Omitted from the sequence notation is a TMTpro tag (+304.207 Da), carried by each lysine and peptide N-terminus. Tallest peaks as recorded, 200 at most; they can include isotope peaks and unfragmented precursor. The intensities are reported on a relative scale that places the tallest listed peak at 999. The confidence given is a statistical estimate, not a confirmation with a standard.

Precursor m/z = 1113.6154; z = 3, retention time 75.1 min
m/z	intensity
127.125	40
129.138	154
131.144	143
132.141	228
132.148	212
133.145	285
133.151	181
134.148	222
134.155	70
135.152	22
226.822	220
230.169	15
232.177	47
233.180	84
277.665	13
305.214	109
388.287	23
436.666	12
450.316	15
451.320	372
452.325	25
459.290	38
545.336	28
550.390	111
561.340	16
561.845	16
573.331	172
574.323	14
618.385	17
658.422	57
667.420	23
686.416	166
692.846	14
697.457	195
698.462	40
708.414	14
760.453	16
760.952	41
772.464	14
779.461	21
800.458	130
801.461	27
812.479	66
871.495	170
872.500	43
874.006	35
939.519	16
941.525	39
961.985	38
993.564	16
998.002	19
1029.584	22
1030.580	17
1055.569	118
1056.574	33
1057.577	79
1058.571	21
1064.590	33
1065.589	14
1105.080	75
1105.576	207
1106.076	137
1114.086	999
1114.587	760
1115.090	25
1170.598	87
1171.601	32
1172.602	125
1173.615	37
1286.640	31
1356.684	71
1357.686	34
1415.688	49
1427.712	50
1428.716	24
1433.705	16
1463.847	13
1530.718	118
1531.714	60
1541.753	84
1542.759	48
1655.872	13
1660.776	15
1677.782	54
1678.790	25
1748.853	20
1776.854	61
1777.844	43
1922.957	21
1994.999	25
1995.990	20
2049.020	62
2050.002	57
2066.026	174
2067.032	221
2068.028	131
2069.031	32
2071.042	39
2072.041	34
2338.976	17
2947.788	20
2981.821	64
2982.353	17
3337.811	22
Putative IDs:
1) SEKPAIVGEPEMPSTIADVAQEK | high, 90%
Molecular formula: C128[13C]21H247N29[15N]6O47S; Calculated mass: 3337.8261 Da; Explained intensity: 28%; Backbone bonds with an ion: 8 of 22; Residues the ladder does not order: S1-A5, I6-V7, G8-E9, P10-I16, D18-V19, Q21-E22
Annotated peaks:
* 451.320 = y1
* 708.414 = y3
* 779.461 = y4
* 993.564 = y6
* 1064.590 = y7
* 561.340 = b5^2+
* 667.420 = b7^2+
* 760.453 = b9^2+
* 658.422 = b7-18^2+
* 800.458 = b10-17^2+
* 305.214 = whole tag
* 127.125 = tag reporter
* 129.138 = tag reporter
* 131.144 = tag reporter
* 132.141 = tag reporter
* 132.148 = tag reporter
* 133.145 = tag reporter
* 133.151 = tag reporter
* 134.148 = tag reporter
* 134.155 = tag reporter
* 135.152 = tag reporter
* 452.325 = y1 M+1
* 561.845 = b5^2+ M+1
* 1065.589 = y7 M+1

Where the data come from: The proteins were cleaved with trypsin. Tandem mass spectra were obtained on Orbitrap Fusion Lumos.